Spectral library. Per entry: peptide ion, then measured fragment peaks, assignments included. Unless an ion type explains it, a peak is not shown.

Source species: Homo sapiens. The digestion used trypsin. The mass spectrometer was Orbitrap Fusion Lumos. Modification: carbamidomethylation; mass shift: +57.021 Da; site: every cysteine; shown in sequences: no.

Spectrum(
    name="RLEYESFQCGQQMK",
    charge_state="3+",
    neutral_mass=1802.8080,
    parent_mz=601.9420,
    m_z=[147.113, 278.155, 562.296, 591.292, 691.343, 750.380, 751.325, 760.372, 778.374, 862.357, 925.441],
    intensity=[0.37, 0.29, 0.32, 0.61, 0.73, 0.42, 0.69, 0.68, 1.00, 0.40, 0.41],
    assignment=["y1", "y2", "b4", "y5", "b5", "a6", "y6", "b6-H2O", "b6", "y7-NH3", "b7"]
)
Certainty: near certain

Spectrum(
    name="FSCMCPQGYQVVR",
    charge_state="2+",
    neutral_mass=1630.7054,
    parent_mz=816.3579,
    m_z=[175.118, 207.111, 248.070, 264.082, 274.189, 292.078, 373.256, 377.128, 395.138, 452.109, 501.310, 526.176, 664.379, 721.399, 849.457, 929.484, 946.509, 1089.525, 1106.539, 1237.582],
    intensity=[0.08, 0.03, 0.04, 0.03, 0.03, 0.07, 0.03, 0.20, 0.18, 0.08, 0.06, 0.03, 0.04, 0.14, 0.04, 0.05, 1.00, 0.03, 0.35, 0.18],
    assignment=["y1", "a2", "internal SC", "internal CM-CO", "y2", "internal CM", "y3", "b3-H2O", "b3", "internal CMC", "y4", "b4", "y5", "y6", "y7", "y8-NH3", "y8", "y9-NH3", "y9", "y10"]
)
Certainty: near certain

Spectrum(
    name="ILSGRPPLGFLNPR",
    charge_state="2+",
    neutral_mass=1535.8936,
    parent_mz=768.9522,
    m_z=[175.119, 199.180, 201.123, 227.175, 255.145, 272.172, 369.188, 499.333, 505.793, 527.330, 759.948, 760.443, 913.525, 1010.579, 1038.610, 1151.699, 1206.680, 1237.737, 1265.734, 1293.702],
    intensity=[0.11, 0.24, 0.56, 0.11, 0.30, 0.15, 0.10, 0.08, 0.23, 0.43, 0.09, 0.13, 0.10, 1.00, 0.11, 0.08, 0.07, 0.08, 0.35, 0.22],
    assignment=["y1", "a2", "internal LS", "b2", "y2-NH3", "y2", "y3-NH3", "a5", "y9^2", "b5", "precursor-H2O^2", "precursor-NH3^2", "y8", "y9", "b10", "b11", "y11-NH3", "a12", "b12", "y12-NH3"]
)
Certainty: near certain